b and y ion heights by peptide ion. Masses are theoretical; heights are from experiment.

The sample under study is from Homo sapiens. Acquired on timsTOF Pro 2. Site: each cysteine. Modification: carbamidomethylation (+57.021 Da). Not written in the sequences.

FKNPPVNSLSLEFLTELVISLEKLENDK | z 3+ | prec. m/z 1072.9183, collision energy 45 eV
> 276.171=22.4% "b2"
> 390.214=43.2% "b3"
> 487.266=16.8% "b4"
> 505.225=8.8% "y4"
> 594.827=8.8% "y10++"
> 618.309=42.4% "y5"
> 683.388=36.0% "b6"
> 797.430=8.0% "b7"
> 815.949=41.6% "y14++"
> 965.520=36.8% "b17++"
> 988.531=8.0% "y8"
> 997.547=8.0% "b9"
> 1010.546=16.0% "y17++"
> 1084.579=100.0% "b10"
> 1171.654=11.2% "b21++"
> 1188.647=23.2% "y10"
> 1197.663=17.6% "b11"
> 1210.662=19.2% "y21++"
> 1317.218=18.4% "y23++"
> 1365.744=16.8% "y24++"
> 1414.271=21.6% "y25++"
> 1421.286=21.6% "b25++"
> 1473.774=16.0% "b13"

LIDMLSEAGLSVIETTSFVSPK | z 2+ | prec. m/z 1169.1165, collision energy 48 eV
> 331.198=58.8% "y3"
> 342.202=36.0% "b3"
> 430.266=8.8% "y4"
> 473.243=66.9% "b4"
> 577.334=61.8% "y5"
> 586.327=100.0% "b5"
> 664.366=32.3% "y6"
> 673.359=16.2% "b6"
> 765.414=22.1% "y7"
> 802.401=8.1% "b7"
> 866.462=36.8% "y8"
> 873.439=72.8% "b8"
> 930.460=37.5% "b9"
> 995.504=36.0% "y9"
> 1043.544=61.8% "b10"
> 1108.589=27.2% "y10"
> 1130.576=35.3% "b11"
> 1207.657=16.9% "y11"
> 1229.645=16.9% "b12"
> 1294.689=38.2% "y12"
> 1342.729=8.1% "b13"
> 1407.773=11.0% "y13"
> 1464.794=40.4% "y14"
> 1535.832=27.2% "y15"
> 1572.819=17.7% "b15"
> 1664.874=26.5% "y16"

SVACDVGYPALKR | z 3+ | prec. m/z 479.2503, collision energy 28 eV
> 292.698=100.0% "y5++"
> 416.298=14.3% "y3"
> 584.388=60.0% "y5"
> 625.322=65.7% "y11++"
> 747.451=30.0% "y6"
> 804.473=47.1% "y7"
> 903.541=81.4% "y8"
> 1018.568=31.4% "y9"

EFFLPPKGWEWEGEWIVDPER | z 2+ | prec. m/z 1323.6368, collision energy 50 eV
> 277.118=92.6% "b2"
> 401.214=100.0% "y3"
> 424.187=18.5% "b3"
> 728.394=50.0% "y6"
> 1229.580=22.2% "y10"

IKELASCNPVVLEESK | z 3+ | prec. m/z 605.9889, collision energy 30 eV
> 450.755=100.0% "y8++"
> 458.731=50.0% "b8++"
> 484.313=13.1% "b4"
> 492.230=59.5% "y4"
> 507.258=11.9% "b9++"
> 605.314=56.0% "y5"
> 606.326=54.8% "b11++"
> 642.382=11.9% "b6"
> 704.383=33.3% "y6"
> 802.413=14.3% "b7"
> 900.504=56.0% "y8"
> 916.456=56.0% "b8"
> 1014.547=11.9% "y9"
> 1112.577=27.4% "b10"

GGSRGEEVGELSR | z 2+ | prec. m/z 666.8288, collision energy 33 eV
> 561.299=36.1% "y5"
> 660.367=52.4% "y6"
> 772.358=16.4% "b8"
> 918.453=65.6% "y8"
> 975.474=37.7% "y9"
> 1071.506=100.0% "b11"
> 1158.539=36.1% "b12"

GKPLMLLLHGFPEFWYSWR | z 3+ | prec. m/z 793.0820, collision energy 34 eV
> 361.198=45.4% "y2"
> 502.310=37.1% "b9++"
> 585.772=100.0% "y8++"
> 604.355=71.1% "b11++"
> 611.294=10.3% "y4"
> 640.385=22.7% "b6"
> 797.373=37.1% "y5"
> 925.972=54.6% "y14++"
> 944.441=38.1% "y6"
> 991.493=50.5% "y15++"
> 1048.035=23.7% "y16++"
> 1060.634=10.3% "b10"
> 1073.484=13.4% "y7"
> 1096.561=86.6% "y17++"
> 1170.537=12.4% "y8"
> 1207.702=24.7% "b11"
> 1317.605=40.2% "y9"
> 1374.627=23.7% "y10"

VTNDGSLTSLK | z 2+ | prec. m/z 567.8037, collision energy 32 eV
> 260.197=23.3% "y2"
> 347.229=55.8% "y3"
> 561.361=55.8% "y5"
> 705.414=51.2% "y7"
> 820.441=100.0% "y8"
> 934.484=86.0% "y9"
> 1035.532=62.8% "y10"

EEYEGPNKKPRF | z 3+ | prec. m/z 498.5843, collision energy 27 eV
> 274.171=17.3% "y4++"
> 322.187=16.9% "y2"
> 395.240=20.2% "y6++"
> 419.240=12.3% "y3"
> 443.767=28.4% "y7++"
> 472.277=100.0% "y8++"
> 536.799=33.3% "y9++"
> 547.335=18.1% "y4"
> 618.330=20.2% "y10++"
> 664.833=21.4% "b11++"
> 675.430=19.8% "y5"
> 682.852=14.0% "y11++"
> 789.473=4.5% "y6"
> 886.526=10.7% "y7"
> 943.547=9.1% "y8"

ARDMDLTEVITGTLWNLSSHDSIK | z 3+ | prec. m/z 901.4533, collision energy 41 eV
> 343.172=16.5% "b3"
> 347.229=69.3% "y3"
> 462.256=29.9% "y4"
> 466.711=45.7% "b8++"
> 474.213=7.9% "b4"
> 500.757=28.3% "y9++"
> 516.245=100.0% "b9++"
> 572.787=39.4% "b10++"
> 589.240=34.6% "b5"
> 593.796=36.2% "y10++"
> 599.315=65.3% "y5"
> 623.311=33.9% "b11++"
> 650.338=17.3% "y11++"
> 651.822=31.5% "b12++"
> 686.347=8.7% "y6"
> 700.862=24.4% "y12++"
> 702.324=34.6% "b6"
> 702.345=55.1% "b13++"
> 729.373=31.5% "y13++"
> 758.887=20.5% "b14++"
> 773.379=53.6% "y7"
> 779.897=22.0% "y14++"
> 803.372=18.9% "b7"
> 886.463=10.2% "y8"
> 908.949=29.9% "b16++"
> 932.414=47.2% "b8"
> 1000.506=82.7% "y9"
> 1009.007=17.3% "b18++"
> 1031.483=22.0% "b9"
> 1144.567=38.6% "b10"
> 1178.566=39.4% "b21++"
> 1180.594=31.5% "y21++"
> 1186.585=60.6% "y10"
> 1222.082=7.9% "b22++"
> 1245.614=15.7% "b11"
> 1278.624=18.1% "b23++"
> 1299.669=8.7% "y11"
> 1302.636=9.4% "b12"
> 1400.717=46.5% "y12"
> 1403.683=39.4% "b13"
> 1457.738=16.5% "y13"
> 1516.768=9.4% "b14"
> 1558.786=9.4% "y14"

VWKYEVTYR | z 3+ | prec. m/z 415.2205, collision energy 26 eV
> 338.182=55.9% "y2"
> 414.250=32.5% "b3"
> 439.230=100.0% "y3"
> 479.753=48.0% "y7++"
> 538.298=40.3% "y4"
> 577.313=29.9% "b4"
> 667.341=85.7% "y5"
> 830.404=74.0% "y6"
> 958.499=45.5% "y7"

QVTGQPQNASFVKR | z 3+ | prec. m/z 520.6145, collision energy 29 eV
> 386.203=30.4% "b4"
> 402.282=31.8% "y3"
> 411.235=29.7% "y7++"
> 475.264=6.8% "y8++"
> 523.791=100.0% "y9++"
> 549.351=39.2% "y4"
> 636.383=51.4% "y5"
> 707.420=30.4% "y6"
> 821.463=14.9% "y7"
> 949.521=6.8% "y8"
> 1046.574=14.2% "y9"

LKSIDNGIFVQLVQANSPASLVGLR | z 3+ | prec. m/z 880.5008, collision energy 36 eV
> 242.186=29.9% "b2"
> 345.224=38.6% "y3"
> 406.753=42.5% "y8++"
> 444.293=26.8% "y4"
> 450.269=50.4% "y9++"
> 507.291=33.9% "y10++"
> 544.311=20.5% "b10++"
> 557.329=7.9% "b5"
> 557.377=29.1% "y5"
> 606.838=47.2% "y12++"
> 608.340=44.1% "b11++"
> 644.409=27.6% "y6"
> 656.373=45.7% "y13++"
> 664.882=87.4% "b12++"
> 714.417=18.9% "b13++"
> 715.446=7.9% "y7"
> 776.944=37.8% "y15++"
> 778.446=9.4% "b14++"
> 812.499=64.6% "y8"
> 813.964=38.6% "b15++"
> 841.478=42.5% "b8"
> 870.986=44.1% "b16++"
> 899.531=33.1% "y9"
> 900.012=8.7% "y17++"
> 914.502=23.6% "b17++"
> 963.028=10.2% "b18++"
> 988.546=25.2% "b9"
> 998.547=45.7% "b19++"
> 1013.574=100.0% "y10"
> 1084.611=48.8% "y11"
> 1087.615=17.3% "b10"
> 1098.605=10.2% "b21++"
> 1176.650=8.7% "b23++"
> 1212.670=39.4% "y12"
> 1215.673=7.9% "b11"
> 1311.738=29.9% "y13"
> 1328.757=19.7% "b12"
> 1424.822=7.9% "y14"
> 1427.826=19.7% "b13"

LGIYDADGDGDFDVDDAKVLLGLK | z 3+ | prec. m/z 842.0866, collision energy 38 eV
> 284.197=67.1% "b3"
> 317.218=16.8% "y3"
> 421.297=37.6% "y8++"
> 430.302=16.1% "y4"
> 478.811=45.0% "y9++"
> 536.324=40.9% "y10++"
> 543.386=36.9% "y5"
> 562.287=55.7% "b5"
> 585.858=40.3% "y11++"
> 633.324=39.6% "b6"
> 642.455=34.2% "y6"
> 643.372=16.1% "y12++"
> 716.906=56.4% "y13++"
> 748.351=49.0% "b7"
> 770.550=14.8% "y7"
> 774.419=8.1% "y14++"
> 802.930=14.1% "y15++"
> 805.373=8.1% "b8"
> 841.587=18.1% "y8"
> 860.444=38.3% "y16++"
> 888.954=29.5% "y17++"
> 920.400=8.1% "b9"
> 946.468=35.6% "y18++"
> 956.614=40.9% "y9"
> 981.986=51.7% "y19++"
> 1039.500=29.5% "y20++"
> 1071.641=29.5% "y10"
> 1092.448=16.1% "b11"
> 1121.031=100.0% "y21++"
> 1170.709=14.1% "y11"
> 1206.084=7.4% "y23++"
> 1285.736=26.2% "y12"
> 1354.543=26.2% "b13"
> 1432.805=24.2% "y13"
> 1568.639=26.9% "b15"